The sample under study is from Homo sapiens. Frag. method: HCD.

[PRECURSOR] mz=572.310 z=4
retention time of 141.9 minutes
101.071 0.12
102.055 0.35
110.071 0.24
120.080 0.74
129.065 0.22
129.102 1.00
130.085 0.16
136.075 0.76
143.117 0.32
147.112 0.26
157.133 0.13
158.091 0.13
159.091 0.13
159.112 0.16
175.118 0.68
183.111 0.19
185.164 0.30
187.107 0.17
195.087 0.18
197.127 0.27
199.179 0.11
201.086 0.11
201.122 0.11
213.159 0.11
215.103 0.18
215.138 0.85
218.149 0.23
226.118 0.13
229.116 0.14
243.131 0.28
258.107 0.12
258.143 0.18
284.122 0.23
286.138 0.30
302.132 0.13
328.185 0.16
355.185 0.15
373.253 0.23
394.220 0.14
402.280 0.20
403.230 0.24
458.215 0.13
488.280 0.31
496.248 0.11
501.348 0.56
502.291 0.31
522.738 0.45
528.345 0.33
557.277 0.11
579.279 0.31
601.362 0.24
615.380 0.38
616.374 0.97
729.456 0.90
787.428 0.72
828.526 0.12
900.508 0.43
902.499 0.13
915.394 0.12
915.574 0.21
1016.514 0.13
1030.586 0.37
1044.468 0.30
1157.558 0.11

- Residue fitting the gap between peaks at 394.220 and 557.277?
  They sit 163.057 apart, and that matches tyrosine (Y) (residue mass 163.063).

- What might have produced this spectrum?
  AKGHYTEGAELVDSVLDVVRK, 99%

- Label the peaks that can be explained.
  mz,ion
102.055,E immonium
110.071,H immonium
120.080,b3-H2O^2+
129.102,y1-H2O
130.085,y1-NH3
136.075,Y immonium
147.112,y1
183.111,b2-NH3
258.107,EGA internal
284.122,VDS-H2O internal
302.132,VDS internal
328.185,LVD internal
394.220,b4
402.280,y3
458.215,b9^2+
501.348,y4
522.738,b10^2+
557.277,b5
579.279,b11^2+
616.374,y5
729.456,y6
828.526,y7
1030.586,y9
1044.468,b10
1157.558,b11

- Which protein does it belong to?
  Tubulin beta-3 chain (TUBB3, Q13509), residues 102 to 122; number of other genes with the same peptide: 4.

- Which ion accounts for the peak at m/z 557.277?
  m/z: 557.277 | Ion: b5 | Description: the first 5 residues (AKGHY), charge 1+

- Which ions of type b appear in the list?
  b4, b5, b9, b10 and b11.